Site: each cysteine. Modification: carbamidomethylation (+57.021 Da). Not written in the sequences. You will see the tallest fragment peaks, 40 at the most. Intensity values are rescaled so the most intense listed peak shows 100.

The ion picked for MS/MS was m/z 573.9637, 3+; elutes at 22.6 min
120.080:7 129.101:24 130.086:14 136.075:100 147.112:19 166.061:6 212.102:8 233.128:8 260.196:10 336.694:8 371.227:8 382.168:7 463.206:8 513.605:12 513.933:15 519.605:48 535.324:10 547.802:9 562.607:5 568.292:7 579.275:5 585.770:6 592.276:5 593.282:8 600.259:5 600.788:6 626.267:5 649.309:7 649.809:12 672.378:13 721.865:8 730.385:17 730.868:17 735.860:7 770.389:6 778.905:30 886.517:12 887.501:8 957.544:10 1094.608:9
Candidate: YPNNHHATIHFQLK
Certainty: 99%
Lower-ranked matches: none found
Mods: none | Molecular formula: C79H114N24O20 | Monoisotopic mass: 1718.8641 Da | Precursor error: +3.0 ppm | Intensity explained: 79% | Bonds covered: 9 of 13 | Protein match: Activator of Hsp90 ATPase AHSA1-like N-terminal domain-containing protein (ahsa-1, Q93168) | Residues: 284-297 | Precursor neutral mass: 1718.869 Da | Residues whose order the peaks leave open: N3-H5, T8-I9, F11-Q12
Matched peaks:
y1 147.112
y2 260.196
y4 535.324
y5 672.378
y5²⁺ 336.694
y7 886.517
y8 957.544
y9 1094.608
y9²⁺ 547.802
y12²⁺ 730.385
y13²⁺ 778.905
y13³⁺ 519.605
b5 626.267
b6²⁺ 382.168
b10²⁺ 593.282
y1-H2O 129.101
y1-NH3 130.086
y3-NH3 371.227
y12-NH3²⁺ 721.865
y13-NH3²⁺ 770.389
a2 233.128
parent-NH3³⁺ 568.292
internal-PN 212.102
internal-PNNH 463.206
internal-PNNHH 600.259
F immonium 120.080
Y immonium 136.075

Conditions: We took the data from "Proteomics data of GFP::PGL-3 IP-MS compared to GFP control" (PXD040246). The sample analysed here came from Caenorhabditis elegans. Recorded for this sample: material: embryos; treatment: heat stress (26 °C); extract: GFP-Trap immunoprecipitation. Peptides were generated by digestion with trypsin. Data were collected with HCD fragmentation on Orbitrap Exploris 480.